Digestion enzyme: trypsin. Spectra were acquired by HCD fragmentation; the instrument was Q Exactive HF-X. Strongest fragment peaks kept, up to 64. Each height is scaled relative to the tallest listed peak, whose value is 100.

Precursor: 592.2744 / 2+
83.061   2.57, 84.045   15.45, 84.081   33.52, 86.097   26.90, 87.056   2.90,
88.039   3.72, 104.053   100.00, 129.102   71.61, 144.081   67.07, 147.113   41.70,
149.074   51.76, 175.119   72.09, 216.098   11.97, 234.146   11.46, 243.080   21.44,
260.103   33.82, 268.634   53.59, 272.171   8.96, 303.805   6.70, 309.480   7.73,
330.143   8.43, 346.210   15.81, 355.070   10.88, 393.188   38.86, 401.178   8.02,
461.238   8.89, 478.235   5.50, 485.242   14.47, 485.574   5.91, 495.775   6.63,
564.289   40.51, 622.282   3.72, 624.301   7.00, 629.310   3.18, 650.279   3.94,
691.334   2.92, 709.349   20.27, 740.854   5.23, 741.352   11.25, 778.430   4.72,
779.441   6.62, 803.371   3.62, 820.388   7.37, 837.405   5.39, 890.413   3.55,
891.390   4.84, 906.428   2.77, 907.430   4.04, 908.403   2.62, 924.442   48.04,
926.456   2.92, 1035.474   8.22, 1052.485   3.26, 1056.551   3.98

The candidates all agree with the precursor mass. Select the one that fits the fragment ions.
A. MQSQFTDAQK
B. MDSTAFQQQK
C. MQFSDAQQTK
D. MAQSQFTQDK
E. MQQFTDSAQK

Answer: A (MQSQFTDAQK).

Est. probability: 99%
Fragment annotation:
- immonium Q-NH3, 84.045
- immonium K-NH3, 84.081
- immonium D, 88.039
- immonium M, 104.053
- y1-H2O, 129.102
- y1, 147.113
- b2-NH3, 243.080
- b2, 260.103
- y3, 346.210
- y4, 461.238
- y6-H2O, 691.334
- y6, 709.349
- y7-NH3, 820.388
- y7, 837.405
- y8-H2O, 906.428
- y8-NH3, 907.430
- y8, 924.442
- y9-NH3, 1035.474
- y9, 1052.485